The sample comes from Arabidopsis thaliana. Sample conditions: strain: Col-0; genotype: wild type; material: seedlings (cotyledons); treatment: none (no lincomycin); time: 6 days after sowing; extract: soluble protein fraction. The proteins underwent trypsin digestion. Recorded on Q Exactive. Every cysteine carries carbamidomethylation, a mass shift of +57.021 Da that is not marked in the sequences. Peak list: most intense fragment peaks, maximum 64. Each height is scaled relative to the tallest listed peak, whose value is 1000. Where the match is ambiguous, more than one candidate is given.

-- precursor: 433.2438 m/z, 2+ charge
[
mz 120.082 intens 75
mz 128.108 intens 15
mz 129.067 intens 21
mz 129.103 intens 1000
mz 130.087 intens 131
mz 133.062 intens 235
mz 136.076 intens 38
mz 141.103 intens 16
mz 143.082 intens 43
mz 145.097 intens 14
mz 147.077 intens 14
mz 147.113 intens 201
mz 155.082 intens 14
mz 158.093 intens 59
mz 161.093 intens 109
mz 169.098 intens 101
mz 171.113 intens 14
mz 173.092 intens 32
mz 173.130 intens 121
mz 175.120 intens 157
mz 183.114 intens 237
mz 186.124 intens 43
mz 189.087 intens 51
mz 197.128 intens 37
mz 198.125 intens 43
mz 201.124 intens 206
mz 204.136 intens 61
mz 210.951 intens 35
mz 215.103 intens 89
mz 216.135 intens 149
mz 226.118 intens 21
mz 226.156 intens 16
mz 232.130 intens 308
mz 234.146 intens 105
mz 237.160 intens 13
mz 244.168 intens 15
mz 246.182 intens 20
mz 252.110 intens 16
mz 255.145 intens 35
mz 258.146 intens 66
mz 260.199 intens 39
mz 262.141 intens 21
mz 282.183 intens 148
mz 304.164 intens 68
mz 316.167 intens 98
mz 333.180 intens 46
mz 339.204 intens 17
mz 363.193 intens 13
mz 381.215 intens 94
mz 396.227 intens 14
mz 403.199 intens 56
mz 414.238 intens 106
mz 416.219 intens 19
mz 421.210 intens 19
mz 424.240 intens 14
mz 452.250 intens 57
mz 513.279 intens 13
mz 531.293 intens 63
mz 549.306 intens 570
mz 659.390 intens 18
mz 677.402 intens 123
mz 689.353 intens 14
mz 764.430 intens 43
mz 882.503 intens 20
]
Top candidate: TSKPAFSK, probability 0.99
Chemical formula: C39H64N10O12 | Calculated monoisotopic mass: 864.4705 Da | Share of listed intensity explained: 55% | Cleavages seen: 7 of 7 | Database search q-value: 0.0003 | Observed mass: 864.473 Da
Assignments:
y1-18	129.103
y5	549.306
y1	147.113
y2-18	216.135
y1-17	130.087
y6	677.402
a2	161.093
b4	414.238
y2	234.146
PAF internal	316.167
y3	381.215
imm F	120.082
y5-18	531.293
y4	452.250
PAFS internal	403.199
b2	189.087
y7	764.430
y6-18	659.390
y6^2+	339.204
prec-18^2+	424.240
b4-18	396.227